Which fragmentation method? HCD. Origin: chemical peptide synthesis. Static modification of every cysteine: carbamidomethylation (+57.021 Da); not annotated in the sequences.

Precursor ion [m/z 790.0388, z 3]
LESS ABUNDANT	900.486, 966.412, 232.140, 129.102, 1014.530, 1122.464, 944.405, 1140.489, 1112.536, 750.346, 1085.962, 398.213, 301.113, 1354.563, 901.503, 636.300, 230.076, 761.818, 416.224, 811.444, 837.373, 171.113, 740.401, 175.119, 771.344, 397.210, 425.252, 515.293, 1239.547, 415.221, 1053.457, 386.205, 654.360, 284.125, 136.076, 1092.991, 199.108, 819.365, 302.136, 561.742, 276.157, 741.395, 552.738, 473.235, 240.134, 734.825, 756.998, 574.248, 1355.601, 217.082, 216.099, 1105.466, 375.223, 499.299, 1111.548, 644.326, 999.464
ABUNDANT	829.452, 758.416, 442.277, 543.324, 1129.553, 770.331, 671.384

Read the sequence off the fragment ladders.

The 3+ precursor at m/z 790.0388 corresponds to a neutral mass of 2367.095 Da.

y-ion series, C-terminus onward, starting at 19.018 (water plus a proton):
y1 175.119: +156.101 = R
y2 232.140: +57.021 = G
y4 442.277: +210.137 = maybe L/I + P; order not shown
y5 543.324: +101.047 = T
y6 671.384: +128.060 = Q
y7 758.416: +87.032 = S
y8 829.452: +71.036 = A
y9 900.486: +71.034 = A
y10 1014.530: +114.044 = N
y11 1129.553: +115.023 = D
From: last y ion; to: whole peptide (MH+); difference: 1238.55 = unidentified residues

b series, N-terminal end first, starting from the mass of a proton (1.007):
b(n) 386.205: +385.198 = unidentified residues
b(n) 473.235: +87.030 = S
b(n) 636.300: +163.065 = Y
b(n) 750.346: +114.046 = N
b(n) 837.373: +87.027 = S
b(n) 966.412: +129.039 = E
b(n) 1053.457: +87.045 = S
b(n) 1140.489: +87.032 = S
b(n) 1239.547: +99.058 = V
b(n) 1354.563: +115.016 = D

Reading, N- to C-terminus: {385.198}SYNSESSVDNAASQT{210.137}GR (unresolved stretches are given as masses).

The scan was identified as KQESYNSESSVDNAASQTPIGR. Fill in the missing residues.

Gap 385.198 -> KQE (385.196)
Gap 210.137 -> PI (210.137)
Peptide mass: 2367.094 Da (calculated).

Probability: 99%
Marked peaks: [(136.08, "imm(Y)"), (171.11, "internal IG"), (175.12, "y1"), (199.11, "internal TP"), (216.10, "internal SQ"), (217.08, "internal ES"), (230.08, "internal DN"), (232.14, "y2"), (240.13, "b2-NH3"), (284.13, "internal SVD-H2O"), (301.11, "internal DNA"), (302.14, "internal SVD"), (386.21, "b3"), (425.25, "y4-NH3"), (442.28, "y4"), (473.24, "b4"), (543.32, "y5"), (561.74, "b10-H2O^2"), (636.30, "b5"), (654.36, "y6-NH3"), (671.38, "y6"), (740.40, "y7-H2O"), (741.40, "y7-NH3"), (750.35, "b6"), (758.42, "y7"), (761.82, "b14-NH3^2"), (770.33, "b14^2"), (811.44, "y8-H2O"), (819.37, "b7-H2O"), (829.45, "y8"), (837.37, "b7"), (900.49, "y9"), (966.41, "b8"), (1014.53, "y10"), (1053.46, "b9"), (1111.55, "y11-H2O"), (1112.54, "y11-NH3"), (1122.46, "b10-H2O"), (1129.55, "y11"), (1140.49, "b10"), (1239.55, "b11"), (1354.56, "b12")]